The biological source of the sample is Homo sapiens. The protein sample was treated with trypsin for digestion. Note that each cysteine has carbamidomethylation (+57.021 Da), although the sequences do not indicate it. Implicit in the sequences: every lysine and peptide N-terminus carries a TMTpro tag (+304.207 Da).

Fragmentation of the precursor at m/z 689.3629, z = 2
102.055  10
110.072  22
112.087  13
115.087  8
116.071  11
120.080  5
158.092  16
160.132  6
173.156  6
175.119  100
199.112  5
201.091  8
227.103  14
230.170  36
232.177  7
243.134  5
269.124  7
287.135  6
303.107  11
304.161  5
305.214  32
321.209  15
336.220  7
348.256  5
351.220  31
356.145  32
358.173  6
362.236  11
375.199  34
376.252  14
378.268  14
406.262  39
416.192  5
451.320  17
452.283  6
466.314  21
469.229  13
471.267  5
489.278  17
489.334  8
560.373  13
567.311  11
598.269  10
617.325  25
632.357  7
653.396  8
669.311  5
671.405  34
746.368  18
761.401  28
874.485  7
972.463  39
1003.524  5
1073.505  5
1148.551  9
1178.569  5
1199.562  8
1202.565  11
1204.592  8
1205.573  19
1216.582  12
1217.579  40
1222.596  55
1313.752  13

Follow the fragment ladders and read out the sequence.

The 2+ precursor ion, m/z 689.3629, has neutral mass 1376.711 Da.

Series: y; read from: C-terminus; start: water plus a proton (19.018):
y1 175.119: +156.101 = R
y2 304.161: +129.042 = E
y3 375.199: +71.038 = A
y5 617.325: +242.126 = a gap that could be E + L/I
y6 746.368: +129.043 = E
y8 972.463: +226.095 = a gap that could be E + P
Delta (MH+ - last y): 405.26 = T with the terminal +304.21

b series, read from the N-terminus, starting from a proton (1.007):
b1 406.262: +405.255 = T with the terminal +304.21
b3 632.357: +226.095 = a gap that could be E + P
b4 761.401: +129.044 = E
b5 874.485: +113.084 = L/I
b6 1003.524: +129.039 = a gap consistent with E
Gap between the last b ion and the whole peptide (MH+, less water): 356.18 = an unassigned stretch

Combined: T[gap 226.095]EL[gap 129.039]AER. These steps give only the mass of each gap. I and L are not distinguished.

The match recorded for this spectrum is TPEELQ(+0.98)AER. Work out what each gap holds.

Gap 226.095 -> PE (226.095)
Gap 129.039 -> Q(+0.98) (129.043)
Total: 1376.711 Da calculated, 1376.711 Da from the precursor.

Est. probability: 99%
Peak labels:
y1	175.119
y2	304.161
y3	375.199
y5	617.325
y6	746.368
y8	972.463
b1	406.262
b3	632.357
b4	761.401
b5	874.485
b6	1003.524
y1-NH3	158.092
y2-NH3	287.135
y3-NH3	358.173
a1	378.268
internal PEE	356.145
internal PEEL	469.229
internal PEELQ(+0.98)	598.269
internal PEELQ(+0.98)A	669.311
imm(E)	102.055
imm(R-NH3)	112.087
tag ion	305.214